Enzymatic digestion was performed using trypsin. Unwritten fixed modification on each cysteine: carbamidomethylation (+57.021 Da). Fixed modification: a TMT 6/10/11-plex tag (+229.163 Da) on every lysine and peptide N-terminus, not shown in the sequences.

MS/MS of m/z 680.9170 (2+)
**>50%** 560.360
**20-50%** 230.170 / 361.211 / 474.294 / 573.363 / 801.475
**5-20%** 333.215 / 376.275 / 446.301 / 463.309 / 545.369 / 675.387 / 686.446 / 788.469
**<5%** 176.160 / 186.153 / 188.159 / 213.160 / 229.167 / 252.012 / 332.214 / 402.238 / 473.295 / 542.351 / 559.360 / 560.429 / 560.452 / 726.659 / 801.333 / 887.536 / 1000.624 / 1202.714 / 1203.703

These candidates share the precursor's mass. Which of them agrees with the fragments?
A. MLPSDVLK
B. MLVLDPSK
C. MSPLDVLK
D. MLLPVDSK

Pick B, MLVLDPSK. Count of matched b and y ions: 5 for A, 12 for B, 3 for C and 6 for D.

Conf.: very high, 99%
Peak assignments:
| m/z | ion |
|---|---|
| 560.360 | y3 |
| 230.170 | cleaved tag |
| 801.475 | b5 |
| 474.294 | b2 |
| 361.211 | b1 |
| 573.363 | b3 |
| 376.275 | y1 |
| 333.215 | a1 |
| 686.446 | b4 |
| 446.301 | a2 |
| 675.387 | y4 |
| 788.469 | y5 |
| 463.309 | y2 |
| 545.369 | a3 |
| 887.536 | y6 |
| 1000.624 | y7 |
| 542.351 | y3-H2O |
| 213.160 | LV internal |